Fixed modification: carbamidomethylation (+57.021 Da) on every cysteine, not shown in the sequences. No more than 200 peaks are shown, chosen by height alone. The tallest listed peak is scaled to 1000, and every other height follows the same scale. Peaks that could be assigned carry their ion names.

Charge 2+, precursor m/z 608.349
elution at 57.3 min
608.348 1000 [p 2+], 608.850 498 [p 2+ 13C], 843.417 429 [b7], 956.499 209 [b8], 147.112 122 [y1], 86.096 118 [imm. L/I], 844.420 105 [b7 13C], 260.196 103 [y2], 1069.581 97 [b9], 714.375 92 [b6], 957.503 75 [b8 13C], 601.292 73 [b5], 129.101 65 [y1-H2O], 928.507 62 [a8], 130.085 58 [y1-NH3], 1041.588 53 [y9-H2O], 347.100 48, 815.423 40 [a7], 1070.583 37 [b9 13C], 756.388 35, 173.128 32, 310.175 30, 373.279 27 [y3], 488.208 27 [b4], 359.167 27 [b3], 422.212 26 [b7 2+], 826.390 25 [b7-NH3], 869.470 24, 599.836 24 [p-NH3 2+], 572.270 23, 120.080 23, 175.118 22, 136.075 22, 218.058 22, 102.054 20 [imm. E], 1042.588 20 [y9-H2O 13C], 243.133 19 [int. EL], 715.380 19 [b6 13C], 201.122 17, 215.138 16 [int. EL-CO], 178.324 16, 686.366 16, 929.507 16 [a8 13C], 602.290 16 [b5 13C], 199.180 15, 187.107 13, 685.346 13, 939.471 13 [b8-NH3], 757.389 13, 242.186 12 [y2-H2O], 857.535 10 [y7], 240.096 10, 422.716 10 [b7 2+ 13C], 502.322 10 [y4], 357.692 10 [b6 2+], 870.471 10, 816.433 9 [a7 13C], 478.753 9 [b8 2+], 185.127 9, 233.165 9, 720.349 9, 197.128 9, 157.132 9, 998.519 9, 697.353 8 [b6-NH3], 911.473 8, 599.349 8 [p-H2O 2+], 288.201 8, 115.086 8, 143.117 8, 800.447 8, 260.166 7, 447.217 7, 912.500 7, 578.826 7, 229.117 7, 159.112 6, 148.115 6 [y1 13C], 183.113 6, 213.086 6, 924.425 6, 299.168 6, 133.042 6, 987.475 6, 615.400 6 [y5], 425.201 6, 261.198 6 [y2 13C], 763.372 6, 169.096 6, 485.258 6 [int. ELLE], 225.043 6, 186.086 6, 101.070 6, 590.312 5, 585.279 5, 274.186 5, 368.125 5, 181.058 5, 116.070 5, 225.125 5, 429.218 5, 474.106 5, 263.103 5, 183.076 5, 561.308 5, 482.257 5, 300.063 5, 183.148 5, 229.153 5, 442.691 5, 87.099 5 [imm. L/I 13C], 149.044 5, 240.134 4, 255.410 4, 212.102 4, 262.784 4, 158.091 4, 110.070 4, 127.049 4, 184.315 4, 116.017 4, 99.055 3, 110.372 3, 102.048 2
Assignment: RSDELLEIIK [99%]
PTMs: none
Molecular formula: C53H94N14O18
Intensity explained: 83%
Bonds covered: 7 of 9
Residues the ladder does not order: R1-D3
Probably mixed in: CGEIAIFDYK, charge 2, m/z 608.29; its peaks: b2 at 218.06; y2 at 310.18; b3 at 347.10; y3 at 425.20; y4 at 572.27; y6 at 756.39; y7 at 869.47; y8 at 998.52

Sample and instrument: The analysed material came from Methanococcus maripaludis. Experimental condition: material: Strep-Tactin affinity-purified protein complexes. The protein sample was treated with trypsin for digestion. Instrument: Orbitrap Fusion Lumos.